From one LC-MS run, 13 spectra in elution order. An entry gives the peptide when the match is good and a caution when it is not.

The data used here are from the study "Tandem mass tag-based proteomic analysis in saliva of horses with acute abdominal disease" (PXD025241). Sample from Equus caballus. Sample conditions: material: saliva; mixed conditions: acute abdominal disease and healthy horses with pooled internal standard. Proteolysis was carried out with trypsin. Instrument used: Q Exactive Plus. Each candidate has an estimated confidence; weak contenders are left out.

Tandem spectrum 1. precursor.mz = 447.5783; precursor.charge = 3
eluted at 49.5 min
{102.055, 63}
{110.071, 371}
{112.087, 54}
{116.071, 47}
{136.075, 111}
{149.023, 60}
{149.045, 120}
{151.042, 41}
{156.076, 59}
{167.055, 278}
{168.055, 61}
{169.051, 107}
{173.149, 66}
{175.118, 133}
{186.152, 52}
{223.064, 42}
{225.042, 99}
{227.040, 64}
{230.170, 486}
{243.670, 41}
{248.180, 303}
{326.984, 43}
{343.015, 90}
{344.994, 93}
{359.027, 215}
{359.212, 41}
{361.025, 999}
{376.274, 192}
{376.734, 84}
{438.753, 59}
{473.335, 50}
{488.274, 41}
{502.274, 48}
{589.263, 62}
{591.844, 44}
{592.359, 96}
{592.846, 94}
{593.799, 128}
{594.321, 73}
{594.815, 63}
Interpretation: [TMT6plex]-DEDGK[TMT6plex]YR, probability 0.35
Peak assignments: imm. E at 102.055, imm. R-NH3 at 112.087, imm. Y at 136.075, y1 at 175.118, tag ion at 230.170, y4++ at 376.734, b5++ at 502.274, b3 at 589.263

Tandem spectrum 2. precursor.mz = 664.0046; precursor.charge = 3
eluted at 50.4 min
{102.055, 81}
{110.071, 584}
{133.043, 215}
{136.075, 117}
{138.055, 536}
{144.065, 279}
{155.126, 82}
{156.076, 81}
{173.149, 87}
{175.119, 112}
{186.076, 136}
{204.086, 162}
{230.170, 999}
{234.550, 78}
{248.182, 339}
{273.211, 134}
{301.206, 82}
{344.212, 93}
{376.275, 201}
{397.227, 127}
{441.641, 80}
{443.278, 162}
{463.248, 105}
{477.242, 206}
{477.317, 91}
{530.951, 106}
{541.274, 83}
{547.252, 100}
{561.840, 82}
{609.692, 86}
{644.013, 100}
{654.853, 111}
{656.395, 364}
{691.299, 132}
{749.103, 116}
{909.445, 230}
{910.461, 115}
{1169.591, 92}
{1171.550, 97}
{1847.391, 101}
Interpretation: [TMT6plex]-NVVNHC[Carbamidomethyl]QGGSC[Carbamidomethyl]ATK[TMT6plex], probability 0.99
Share of listed intensity explained: 44%
Peak assignments: imm. H at 110.071, imm. C(cam) at 133.043, tag ion at 230.170, b1 at 344.212, y1 at 376.275, b5++ at 397.227, b2 at 443.278, b6++ at 477.242, y2 at 477.317, b7++ at 541.274, b4 at 656.395

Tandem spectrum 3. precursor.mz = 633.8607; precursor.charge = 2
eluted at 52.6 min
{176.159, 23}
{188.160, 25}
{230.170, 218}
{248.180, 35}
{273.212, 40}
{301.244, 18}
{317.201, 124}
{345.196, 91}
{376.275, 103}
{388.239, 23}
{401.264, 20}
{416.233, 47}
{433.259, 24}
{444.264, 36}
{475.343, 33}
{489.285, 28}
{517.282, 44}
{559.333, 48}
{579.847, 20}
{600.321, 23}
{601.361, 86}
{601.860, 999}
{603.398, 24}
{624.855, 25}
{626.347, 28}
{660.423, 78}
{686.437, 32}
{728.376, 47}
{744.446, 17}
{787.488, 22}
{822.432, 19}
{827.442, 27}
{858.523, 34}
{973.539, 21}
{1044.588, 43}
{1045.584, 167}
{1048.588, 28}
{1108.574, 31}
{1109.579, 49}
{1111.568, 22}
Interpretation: [TMT6plex]-DATM[Oxidation]QVK[TMT6plex], probability 0.99
Share of listed intensity explained: 69%
Peak assignments: tag ion at 230.170, a1 at 317.201, b1 at 345.196, y1 at 376.275, a2 at 388.239, b2 at 416.233, y2 at 475.343, a3 at 489.285, b3 at 517.282, b4-CH4SO at 600.321, p-CH4SO++ at 601.860, y3 at 603.398, p-H2O++ at 624.855, y4-CH4SO at 686.437, b5-CH4SO at 728.376, y5-CH4SO at 787.488, b6-CH4SO at 827.442, y6-CH4SO at 858.523

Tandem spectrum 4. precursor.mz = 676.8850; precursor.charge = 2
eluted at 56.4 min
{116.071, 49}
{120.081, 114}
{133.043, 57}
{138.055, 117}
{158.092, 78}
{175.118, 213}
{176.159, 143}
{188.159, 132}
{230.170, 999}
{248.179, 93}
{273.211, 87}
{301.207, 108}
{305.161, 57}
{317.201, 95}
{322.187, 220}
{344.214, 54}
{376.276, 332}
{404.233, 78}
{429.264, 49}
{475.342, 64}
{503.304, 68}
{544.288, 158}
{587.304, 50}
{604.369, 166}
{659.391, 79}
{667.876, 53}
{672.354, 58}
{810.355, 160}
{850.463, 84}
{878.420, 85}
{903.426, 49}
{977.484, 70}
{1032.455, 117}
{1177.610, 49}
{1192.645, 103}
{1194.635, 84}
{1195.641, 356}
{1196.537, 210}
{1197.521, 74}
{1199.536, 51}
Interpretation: [TMT6plex]-SSVSC[Carbamidomethyl]QVK[TMT6plex], probability 0.98
Share of listed intensity explained: 38%
Peak assignments: imm. C(cam) at 133.043, tag ion at 230.170, b1 at 317.201, y1 at 376.276, b2 at 404.233, y2 at 475.342, b3 at 503.304, p-H2O++ at 667.876, y5 at 850.463, b6 at 878.420, b7 at 977.484

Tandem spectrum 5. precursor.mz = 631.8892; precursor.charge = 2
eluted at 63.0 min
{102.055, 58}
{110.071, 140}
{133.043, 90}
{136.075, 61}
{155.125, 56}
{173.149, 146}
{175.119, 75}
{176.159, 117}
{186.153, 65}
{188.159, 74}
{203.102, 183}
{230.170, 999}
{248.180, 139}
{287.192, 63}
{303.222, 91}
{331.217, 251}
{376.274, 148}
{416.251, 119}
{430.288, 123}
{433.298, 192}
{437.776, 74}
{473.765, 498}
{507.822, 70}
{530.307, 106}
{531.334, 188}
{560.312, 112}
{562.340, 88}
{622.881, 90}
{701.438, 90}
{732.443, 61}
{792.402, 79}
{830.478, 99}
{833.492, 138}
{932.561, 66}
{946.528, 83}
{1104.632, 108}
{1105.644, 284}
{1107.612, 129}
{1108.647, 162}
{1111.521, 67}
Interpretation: [TMT6plex]-TVTVAEGK[TMT6plex], probability 0.99
Share of listed intensity explained: 46%
Peak assignments: imm. E at 102.055, tag ion at 230.170, a1 at 303.222, b1 at 331.217, y1 at 376.274, b2 at 430.288, y2 at 433.298, b3 at 531.334, y3 at 562.340, p-H2O++ at 622.881, b5 at 701.438, y5 at 732.443, b6 at 830.478, y6 at 833.492, y7 at 932.561

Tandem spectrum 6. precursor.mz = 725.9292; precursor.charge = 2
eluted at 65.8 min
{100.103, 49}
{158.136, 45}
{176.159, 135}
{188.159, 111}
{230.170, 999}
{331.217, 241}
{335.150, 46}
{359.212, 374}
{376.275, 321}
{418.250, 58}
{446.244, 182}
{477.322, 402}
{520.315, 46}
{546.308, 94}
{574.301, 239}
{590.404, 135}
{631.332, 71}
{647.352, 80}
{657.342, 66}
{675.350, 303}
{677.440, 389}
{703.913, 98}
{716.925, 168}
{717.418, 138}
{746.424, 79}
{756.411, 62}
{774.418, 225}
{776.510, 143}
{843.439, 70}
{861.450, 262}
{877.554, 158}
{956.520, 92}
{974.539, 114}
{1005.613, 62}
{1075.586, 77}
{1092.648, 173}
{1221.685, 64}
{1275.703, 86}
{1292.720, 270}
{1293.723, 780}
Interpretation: [TMT6plex]-ESQTVSITK[TMT6plex], probability 0.99
Share of listed intensity explained: 76%
Peak assignments: tag ion at 230.170, a1 at 331.217, b1 at 359.212, y1 at 376.275, a2 at 418.250, b2 at 446.244, y2 at 477.322, a3 at 546.308, b3 at 574.301, y3 at 590.404, a4 at 647.352, b4-H2O at 657.342, b4 at 675.350, y4 at 677.440, p-H2O++ at 716.925, p-NH3++ at 717.418, a5 at 746.424, b5-H2O at 756.411, b5 at 774.418, y5 at 776.510, b6-H2O at 843.439, b6 at 861.450, y6 at 877.554, b7-H2O at 956.520, b7 at 974.539, y7 at 1005.613, b8 at 1075.586, y8 at 1092.648

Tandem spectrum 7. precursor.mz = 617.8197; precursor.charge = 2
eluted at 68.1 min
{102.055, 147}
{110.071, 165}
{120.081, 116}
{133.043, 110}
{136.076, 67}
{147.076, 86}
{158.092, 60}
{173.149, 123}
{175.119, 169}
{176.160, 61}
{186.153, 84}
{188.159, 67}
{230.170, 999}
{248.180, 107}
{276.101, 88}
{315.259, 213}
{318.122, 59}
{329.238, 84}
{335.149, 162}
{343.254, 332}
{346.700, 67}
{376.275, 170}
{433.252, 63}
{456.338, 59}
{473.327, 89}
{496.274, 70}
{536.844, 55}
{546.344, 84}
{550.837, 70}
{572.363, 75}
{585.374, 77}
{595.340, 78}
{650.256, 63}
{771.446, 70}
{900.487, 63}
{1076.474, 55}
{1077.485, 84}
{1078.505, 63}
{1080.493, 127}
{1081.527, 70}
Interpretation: [TMT6plex]-LLEGEEC[Carbamidomethyl]R, probability 0.99
Share of listed intensity explained: 52%
Peak assignments: imm. E at 102.055, imm. C(cam) at 133.043, y1-NH3 at 158.092, y1 at 175.119, tag ion at 230.170, a1 at 315.259, y2-NH3 at 318.122, y2 at 335.149, b1 at 343.254, b2 at 456.338, y5 at 650.256, b5 at 771.446, b6 at 900.487

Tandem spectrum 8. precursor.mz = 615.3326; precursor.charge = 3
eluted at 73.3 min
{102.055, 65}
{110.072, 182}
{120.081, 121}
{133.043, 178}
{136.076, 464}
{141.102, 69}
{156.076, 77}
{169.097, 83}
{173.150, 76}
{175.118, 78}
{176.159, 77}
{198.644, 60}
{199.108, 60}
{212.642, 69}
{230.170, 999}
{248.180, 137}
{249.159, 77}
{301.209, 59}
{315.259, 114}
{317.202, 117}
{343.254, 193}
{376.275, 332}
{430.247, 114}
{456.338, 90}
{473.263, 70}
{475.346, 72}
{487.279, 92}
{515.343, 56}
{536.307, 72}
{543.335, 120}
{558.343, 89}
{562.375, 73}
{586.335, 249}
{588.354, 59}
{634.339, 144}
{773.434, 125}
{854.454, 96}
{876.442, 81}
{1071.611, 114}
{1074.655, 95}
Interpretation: [TMT6plex]-ENIPGNLPNEC[Carbamidomethyl]K[TMT6plex] selected as M+1, probability 0.99
Share of listed intensity explained: 39%
Peak assignments: imm. E at 102.055, imm. C(cam) at 133.043, tag ion at 230.170, y1 at 376.275, y2 at 536.307, a3 at 558.343, b3 at 586.335, b6 at 854.454, y5 at 876.442

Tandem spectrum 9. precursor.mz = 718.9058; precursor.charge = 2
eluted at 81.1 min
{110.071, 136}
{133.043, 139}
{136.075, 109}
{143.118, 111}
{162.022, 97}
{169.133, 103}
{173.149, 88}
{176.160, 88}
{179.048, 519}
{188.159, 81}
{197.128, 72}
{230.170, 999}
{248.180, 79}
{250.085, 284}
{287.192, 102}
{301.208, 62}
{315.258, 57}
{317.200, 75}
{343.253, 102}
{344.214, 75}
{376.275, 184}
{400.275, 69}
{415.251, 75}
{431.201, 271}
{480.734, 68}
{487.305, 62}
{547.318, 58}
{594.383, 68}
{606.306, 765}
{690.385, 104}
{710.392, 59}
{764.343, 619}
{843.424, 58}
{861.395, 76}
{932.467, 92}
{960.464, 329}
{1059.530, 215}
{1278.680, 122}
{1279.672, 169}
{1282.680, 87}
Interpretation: [TMT6plex]-GQWNQAFK[TMT6plex], probability 0.40
Peak assignments: tag ion at 230.170, b1 at 287.192, y1 at 376.275, b2 at 415.251, y3 at 594.383, p-NH3++ at 710.392, b5 at 843.424

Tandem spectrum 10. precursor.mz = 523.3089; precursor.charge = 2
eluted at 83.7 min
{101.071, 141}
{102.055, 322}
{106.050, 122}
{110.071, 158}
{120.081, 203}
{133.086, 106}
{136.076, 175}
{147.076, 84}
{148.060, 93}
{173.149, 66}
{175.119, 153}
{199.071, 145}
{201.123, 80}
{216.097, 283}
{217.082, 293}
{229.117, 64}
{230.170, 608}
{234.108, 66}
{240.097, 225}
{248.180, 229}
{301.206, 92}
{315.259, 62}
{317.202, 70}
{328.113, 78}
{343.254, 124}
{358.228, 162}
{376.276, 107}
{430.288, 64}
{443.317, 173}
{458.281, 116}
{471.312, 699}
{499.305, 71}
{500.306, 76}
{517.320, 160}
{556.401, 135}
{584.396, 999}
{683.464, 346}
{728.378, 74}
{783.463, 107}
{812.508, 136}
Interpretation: [TMT6plex]-AGLLVEQS, probability 0.99
Share of listed intensity explained: 64%
Peak assignments: imm. Q at 101.071, imm. E at 102.055, y1 at 106.050, int. VE-CO at 201.123, y2-H2O at 216.097, y2-NH3 at 217.082, int. VE at 229.117, tag ion at 230.170, y2 at 234.108, b1 at 301.206, b2 at 358.228, a3 at 443.317, b3 at 471.312, a4 at 556.401, b4 at 584.396, b5 at 683.464, y7-NH3 at 728.378, b6 at 812.508

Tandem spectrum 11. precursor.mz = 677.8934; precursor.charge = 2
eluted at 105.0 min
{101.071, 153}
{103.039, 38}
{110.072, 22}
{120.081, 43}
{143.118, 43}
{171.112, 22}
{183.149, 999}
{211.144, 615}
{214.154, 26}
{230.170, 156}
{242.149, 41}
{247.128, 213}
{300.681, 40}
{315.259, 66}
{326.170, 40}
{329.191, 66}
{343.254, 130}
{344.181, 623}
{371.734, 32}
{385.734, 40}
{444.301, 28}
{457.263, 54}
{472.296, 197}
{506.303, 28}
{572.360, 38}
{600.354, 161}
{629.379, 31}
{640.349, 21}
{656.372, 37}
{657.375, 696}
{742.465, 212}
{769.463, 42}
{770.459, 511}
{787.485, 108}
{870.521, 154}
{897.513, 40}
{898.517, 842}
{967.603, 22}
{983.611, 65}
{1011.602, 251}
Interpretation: [TMT6plex]-LEQGIQLPLD, probability 0.99
Share of listed intensity explained: 92%
Peak assignments: imm. Q at 101.071, int. GI-CO at 143.118, int. GI at 171.112, int. LP-CO at 183.149, int. LP at 211.144, int. IQ-CO at 214.154, tag ion at 230.170, int. IQ at 242.149, y2 at 247.128, a1 at 315.259, y3-H2O at 326.170, b1 at 343.254, y3 at 344.181, a2 at 444.301, y4 at 457.263, b2 at 472.296, a3 at 572.360, b3 at 600.354, a4 at 629.379, b4-NH3 at 640.349, b4 at 657.375, a5 at 742.465, b5 at 770.459, a6 at 870.521, b6 at 898.517, a7 at 983.611, b7 at 1011.602

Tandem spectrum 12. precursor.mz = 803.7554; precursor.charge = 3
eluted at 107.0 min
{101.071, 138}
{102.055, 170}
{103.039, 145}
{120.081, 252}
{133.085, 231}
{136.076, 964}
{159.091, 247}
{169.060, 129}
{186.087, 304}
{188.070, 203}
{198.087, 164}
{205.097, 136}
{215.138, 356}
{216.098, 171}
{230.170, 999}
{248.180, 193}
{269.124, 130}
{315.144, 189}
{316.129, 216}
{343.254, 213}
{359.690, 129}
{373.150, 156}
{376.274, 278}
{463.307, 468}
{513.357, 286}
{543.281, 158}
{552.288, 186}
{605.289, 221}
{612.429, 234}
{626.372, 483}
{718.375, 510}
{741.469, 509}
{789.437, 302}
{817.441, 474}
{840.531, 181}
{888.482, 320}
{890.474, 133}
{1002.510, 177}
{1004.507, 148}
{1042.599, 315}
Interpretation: [TMT6plex]-AVLVEVSDYAENTYYSK[TMT6plex], probability 0.99
Share of listed intensity explained: 49%
Peak assignments: imm. E at 102.055, imm. Y at 136.076, tag ion at 230.170, y1 at 376.274, y2 at 463.307, b3 at 513.357, b4 at 612.429, y3 at 626.372, b5 at 741.469, y4 at 789.437, b6 at 840.531, y5 at 890.474, y6 at 1004.507, b8 at 1042.599

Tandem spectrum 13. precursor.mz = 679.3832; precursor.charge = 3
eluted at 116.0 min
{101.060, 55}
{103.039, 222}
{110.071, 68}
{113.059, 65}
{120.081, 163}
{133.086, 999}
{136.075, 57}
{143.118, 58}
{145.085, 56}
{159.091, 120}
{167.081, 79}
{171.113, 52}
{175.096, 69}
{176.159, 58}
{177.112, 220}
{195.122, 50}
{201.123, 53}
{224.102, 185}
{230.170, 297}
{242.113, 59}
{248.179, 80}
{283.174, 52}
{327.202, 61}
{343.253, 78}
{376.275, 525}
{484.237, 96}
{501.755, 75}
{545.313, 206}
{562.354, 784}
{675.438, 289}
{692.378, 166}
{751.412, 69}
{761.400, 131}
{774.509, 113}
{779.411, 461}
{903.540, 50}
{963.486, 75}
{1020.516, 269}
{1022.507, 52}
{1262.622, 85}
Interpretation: [TMT6plex]-ISDFSPSGLEVIWK[TMT6plex], probability 0.90
Share of listed intensity explained: 63%
Peak assignments: imm. F at 120.081, int. GL-CO at 143.118, imm. W at 159.091, int. GL at 171.113, int. PSG-H2O at 224.102, tag ion at 230.170, int. PSG at 242.113, b1 at 343.253, y1 at 376.275, int. PSGLE at 484.237, b3 at 545.313, y2 at 562.354, y3 at 675.438, b4 at 692.378, a5 at 751.412, b5-H2O at 761.400, y4 at 774.509, b5 at 779.411, y5 at 903.540, b7 at 963.486, b8 at 1020.516